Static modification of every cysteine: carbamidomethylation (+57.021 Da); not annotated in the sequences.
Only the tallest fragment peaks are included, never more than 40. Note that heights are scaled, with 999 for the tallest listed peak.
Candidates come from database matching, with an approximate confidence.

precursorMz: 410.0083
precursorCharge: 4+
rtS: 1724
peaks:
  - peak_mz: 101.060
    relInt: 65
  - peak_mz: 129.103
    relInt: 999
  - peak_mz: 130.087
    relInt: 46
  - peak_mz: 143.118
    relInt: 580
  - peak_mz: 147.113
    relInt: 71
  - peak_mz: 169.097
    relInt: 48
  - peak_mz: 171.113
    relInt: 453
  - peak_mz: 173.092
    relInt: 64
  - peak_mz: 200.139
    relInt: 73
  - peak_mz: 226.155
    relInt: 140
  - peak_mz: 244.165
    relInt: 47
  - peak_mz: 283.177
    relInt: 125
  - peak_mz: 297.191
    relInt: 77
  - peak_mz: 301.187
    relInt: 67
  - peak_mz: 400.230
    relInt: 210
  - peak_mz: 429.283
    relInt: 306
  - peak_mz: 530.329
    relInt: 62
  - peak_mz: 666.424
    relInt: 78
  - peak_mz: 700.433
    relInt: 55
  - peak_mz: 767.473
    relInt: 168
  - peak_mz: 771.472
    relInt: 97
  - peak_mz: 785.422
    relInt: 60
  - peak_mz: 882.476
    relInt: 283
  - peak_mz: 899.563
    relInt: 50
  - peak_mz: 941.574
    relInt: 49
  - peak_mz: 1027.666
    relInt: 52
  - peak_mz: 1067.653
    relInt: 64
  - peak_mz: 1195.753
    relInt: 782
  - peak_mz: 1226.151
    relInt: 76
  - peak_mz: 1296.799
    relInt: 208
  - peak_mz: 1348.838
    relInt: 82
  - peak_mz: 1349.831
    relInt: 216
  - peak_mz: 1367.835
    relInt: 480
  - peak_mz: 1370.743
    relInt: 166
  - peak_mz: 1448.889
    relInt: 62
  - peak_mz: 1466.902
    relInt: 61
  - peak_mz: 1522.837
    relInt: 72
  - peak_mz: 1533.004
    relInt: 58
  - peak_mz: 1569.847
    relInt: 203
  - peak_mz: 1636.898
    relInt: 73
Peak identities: {"y1-H2O": 129.103, "y1-NH3": 130.087, "a2": 143.118, "y1": 147.113, "internal-PA": 169.097, "b2": 171.113, "internal-AT": 173.092, "internal-AK": 200.139, "internal-PGK": 283.177, "internal-PAK": 297.191, "y4": 429.283, "y5": 530.329, "y7": 700.433, "y8": 771.472, "y9": 899.563, "y10": 1027.666, "y12": 1195.753, "y13": 1296.799, "y14-H2O": 1349.831, "y14": 1367.835, "y15-H2O": 1448.889, "y15": 1466.902}
Sequence: VAVATPAKKAAVTPGKK
Assignment confidence: firm
Not ruled out: nothing close
Mods: none; Bonds covered: 11 of 16; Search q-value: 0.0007; Measured neutral mass: 1636.004 Da

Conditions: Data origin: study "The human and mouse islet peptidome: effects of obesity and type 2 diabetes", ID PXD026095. Organisms in this study: Homo sapiens and Mus musculus. The samples were not digested with a protease. Instrument used: Q Exactive.